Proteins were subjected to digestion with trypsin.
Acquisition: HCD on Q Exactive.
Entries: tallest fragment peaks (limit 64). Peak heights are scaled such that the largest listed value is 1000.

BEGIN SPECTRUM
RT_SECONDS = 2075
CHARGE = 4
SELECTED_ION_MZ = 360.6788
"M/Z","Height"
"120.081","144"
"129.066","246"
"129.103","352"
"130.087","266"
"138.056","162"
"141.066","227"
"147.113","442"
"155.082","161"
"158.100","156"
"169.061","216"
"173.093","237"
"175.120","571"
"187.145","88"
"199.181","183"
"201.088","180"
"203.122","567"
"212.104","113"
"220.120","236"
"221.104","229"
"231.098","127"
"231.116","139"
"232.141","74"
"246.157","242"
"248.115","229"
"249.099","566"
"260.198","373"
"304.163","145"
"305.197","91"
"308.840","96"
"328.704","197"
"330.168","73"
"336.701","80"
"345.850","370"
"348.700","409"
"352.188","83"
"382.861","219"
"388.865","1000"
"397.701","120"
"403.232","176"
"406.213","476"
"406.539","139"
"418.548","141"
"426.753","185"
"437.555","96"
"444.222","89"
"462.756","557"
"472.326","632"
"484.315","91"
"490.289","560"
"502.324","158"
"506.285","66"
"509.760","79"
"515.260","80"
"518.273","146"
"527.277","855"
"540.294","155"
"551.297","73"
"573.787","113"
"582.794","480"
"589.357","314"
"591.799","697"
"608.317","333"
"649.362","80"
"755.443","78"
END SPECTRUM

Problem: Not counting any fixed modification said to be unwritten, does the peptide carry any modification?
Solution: No.

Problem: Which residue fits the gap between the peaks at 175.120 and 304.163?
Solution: The distance between the peaks is 129.043, which fits the residue mass of glutamate (E), 129.043.

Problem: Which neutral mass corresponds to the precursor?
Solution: 1438.686 Da, i.e. (m/z − 1.00728) × 4.

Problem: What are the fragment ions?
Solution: 169.06 = b2-H2O, 175.12 = y1, 304.16 = y2, 308.84 = y7+++, 348.70 = y5++, 397.70 = y6-NH3++, 403.23 = y3, 406.21 = y6++, 418.55 = y10+++, 437.56 = y11+++, 462.76 = y7++, 518.27 = y8-H2O++, 527.28 = y8++, 540.29 = y4, 582.79 = y9-H2O++, 591.80 = y9++

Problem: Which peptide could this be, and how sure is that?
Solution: EGAEEIDRHVER 99%

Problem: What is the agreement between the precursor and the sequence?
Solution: A theoretical m/z of 360.6773 puts the error at +4.2 ppm.